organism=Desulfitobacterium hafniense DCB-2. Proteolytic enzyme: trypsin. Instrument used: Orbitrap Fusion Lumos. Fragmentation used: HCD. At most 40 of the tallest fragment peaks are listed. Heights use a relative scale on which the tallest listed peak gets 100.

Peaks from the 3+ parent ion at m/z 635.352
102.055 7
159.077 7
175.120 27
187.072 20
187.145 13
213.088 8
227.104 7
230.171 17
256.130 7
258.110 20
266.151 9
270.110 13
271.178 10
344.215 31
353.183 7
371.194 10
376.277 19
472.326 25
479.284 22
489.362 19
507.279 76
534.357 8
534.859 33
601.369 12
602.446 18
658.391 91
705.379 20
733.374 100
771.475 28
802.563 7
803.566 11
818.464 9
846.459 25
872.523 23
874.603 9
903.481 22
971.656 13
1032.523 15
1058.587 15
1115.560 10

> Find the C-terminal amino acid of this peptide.
Arginine (R)

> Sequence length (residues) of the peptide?
It has 15 residues.

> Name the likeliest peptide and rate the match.
1. (tmt)-NYPELGETLGEALIR (secure)

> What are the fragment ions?
102.055 Imm-E, 159.077 int. GE-CO, 175.120 y1, 187.072 int. GE, 227.104 int. PE, 230.171 whole tag, 258.110 int. GEA, 271.178 y2-NH3, 344.215 b1, 371.194 int. LGEA, 472.326 y4, 479.284 a2, 507.279 b2, 601.369 y5, 658.391 y6, 705.379 a4, 733.374 b4, 771.475 y7, 818.464 a5, 846.459 b5, 872.523 y8, 903.481 b6, 1032.523 b7, 1058.587 y10, 1115.560 b8-H2O